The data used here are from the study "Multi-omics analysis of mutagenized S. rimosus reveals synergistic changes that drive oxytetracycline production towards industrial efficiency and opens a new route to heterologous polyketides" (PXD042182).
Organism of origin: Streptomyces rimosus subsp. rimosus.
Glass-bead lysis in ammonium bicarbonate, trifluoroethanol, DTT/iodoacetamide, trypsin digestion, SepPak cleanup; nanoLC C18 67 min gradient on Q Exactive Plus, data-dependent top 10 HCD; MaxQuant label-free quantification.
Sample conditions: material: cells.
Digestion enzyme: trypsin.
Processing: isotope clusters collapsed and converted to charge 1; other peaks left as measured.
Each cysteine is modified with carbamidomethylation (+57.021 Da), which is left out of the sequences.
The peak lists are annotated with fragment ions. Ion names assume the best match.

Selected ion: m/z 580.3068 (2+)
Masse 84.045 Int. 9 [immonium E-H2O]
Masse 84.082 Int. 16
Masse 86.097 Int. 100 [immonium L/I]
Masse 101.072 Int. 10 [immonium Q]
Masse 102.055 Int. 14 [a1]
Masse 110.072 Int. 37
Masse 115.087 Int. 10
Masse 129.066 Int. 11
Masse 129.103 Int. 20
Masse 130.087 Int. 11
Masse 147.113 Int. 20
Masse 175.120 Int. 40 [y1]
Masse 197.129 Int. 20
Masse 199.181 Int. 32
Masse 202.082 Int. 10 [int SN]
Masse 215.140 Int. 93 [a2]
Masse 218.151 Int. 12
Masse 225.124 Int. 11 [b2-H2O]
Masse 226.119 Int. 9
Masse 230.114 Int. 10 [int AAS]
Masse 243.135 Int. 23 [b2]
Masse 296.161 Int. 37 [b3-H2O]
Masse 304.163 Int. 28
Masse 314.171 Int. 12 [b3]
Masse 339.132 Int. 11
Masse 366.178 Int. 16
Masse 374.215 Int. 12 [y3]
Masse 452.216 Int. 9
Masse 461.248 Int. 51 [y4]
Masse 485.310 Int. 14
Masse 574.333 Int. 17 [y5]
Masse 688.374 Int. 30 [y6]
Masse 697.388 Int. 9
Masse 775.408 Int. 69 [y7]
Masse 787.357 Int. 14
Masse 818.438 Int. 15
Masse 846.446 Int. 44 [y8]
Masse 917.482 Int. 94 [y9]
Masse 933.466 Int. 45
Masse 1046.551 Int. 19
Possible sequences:
1. EIAASNISAQR: 99%
PTMs: none
Elemental formula: C47H82N16O18
Theoretical neutral mass: 1158.5993 Da
Precursor error: -0.2 ppm
From protein: General stress protein 69 (yhdN7, A0ABY3Z3K4)
Residues: 152-162
Species: Streptomyces rimosus
Neutral mass: 1158.599 Da